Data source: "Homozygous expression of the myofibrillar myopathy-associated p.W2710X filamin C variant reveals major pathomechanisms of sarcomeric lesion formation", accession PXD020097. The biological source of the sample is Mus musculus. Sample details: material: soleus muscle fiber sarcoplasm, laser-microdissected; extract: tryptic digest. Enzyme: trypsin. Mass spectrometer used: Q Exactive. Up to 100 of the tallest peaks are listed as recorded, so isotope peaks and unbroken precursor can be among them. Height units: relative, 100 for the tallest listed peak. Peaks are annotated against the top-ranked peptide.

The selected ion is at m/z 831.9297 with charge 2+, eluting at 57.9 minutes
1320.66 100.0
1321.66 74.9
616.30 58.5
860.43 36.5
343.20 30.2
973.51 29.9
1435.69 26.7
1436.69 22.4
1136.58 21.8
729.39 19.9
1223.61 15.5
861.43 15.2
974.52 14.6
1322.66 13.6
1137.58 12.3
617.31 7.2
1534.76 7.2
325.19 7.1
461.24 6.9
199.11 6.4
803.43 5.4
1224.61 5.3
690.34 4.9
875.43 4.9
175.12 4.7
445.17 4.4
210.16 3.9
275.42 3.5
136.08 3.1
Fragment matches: 175.12 is y1 +R; 616.30 is y6; 729.39 is y7 +L; 860.43 is y8 +M; 973.51 is y9 +L; 1136.58 is y10 +Y; 1223.61 is y11 +S; 1320.66 is y12 +P; 1435.69 is y13 +D; 1534.76 is y14 +V; 343.20 is b3 +KVD; 690.34 is b6 +PSY; 803.43 is b7 +L; 210.16 is b2-H2O; 325.19 is b3-H2O; 461.24 is int(PSYL); 136.08 is imm Y; 617.31 is y6+i; 861.43 is y8+i; 974.52 is y9+i; 1137.58 is y10+i; 1224.61 is y11+i; 1321.66 is y12+i; 1322.66 is y12+2i; 1436.69 is y13+i
Likeliest peptide: KVDPSYLMLPGESAR (99%)
Elemental formula: C73H119N19O23S; Monoisotopic mass: 1661.8447 Da; Precursor error: +0.1 ppm; Share of listed intensity explained: 97%; Bonds covered: 10 of 14; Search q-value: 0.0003; Protein match: Titin (Ttn, A2ASS6); Residues: 4630-4644; Taxon: Mus musculus; Observed mass: 1661.845 Da; Residues the ladder does not order: P10-A14